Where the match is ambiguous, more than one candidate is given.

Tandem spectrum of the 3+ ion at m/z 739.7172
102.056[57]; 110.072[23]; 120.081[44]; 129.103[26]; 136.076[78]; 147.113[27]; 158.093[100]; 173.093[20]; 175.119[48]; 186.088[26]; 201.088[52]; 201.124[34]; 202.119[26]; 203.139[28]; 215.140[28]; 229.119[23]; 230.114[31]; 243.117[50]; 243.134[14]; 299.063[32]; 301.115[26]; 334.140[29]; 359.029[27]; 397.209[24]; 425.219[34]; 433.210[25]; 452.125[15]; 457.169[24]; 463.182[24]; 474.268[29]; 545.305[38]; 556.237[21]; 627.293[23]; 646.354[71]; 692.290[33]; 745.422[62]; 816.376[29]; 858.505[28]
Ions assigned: 102.056 immonium E; 158.093 a2; 175.119 y1; 186.088 b2; 301.115 b3; 457.169 b5-H2O; 474.268 y4; 545.305 y5; 556.237 b6-H2O; 646.354 y6; 745.422 y7; 816.376 b8; 858.505 y8
Putative peptide: [Carbamidomethyl]-GADSSVLELTEAELVTAEAVR (confidence 0.35)

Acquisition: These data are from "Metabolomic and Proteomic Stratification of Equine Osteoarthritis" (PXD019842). Sample source (organism): Equus caballus. Experimental condition: material: synovial fluid; extract: ProteoMiner depleted. The protease here was trypsin. Instrument of acquisition: Q Exactive.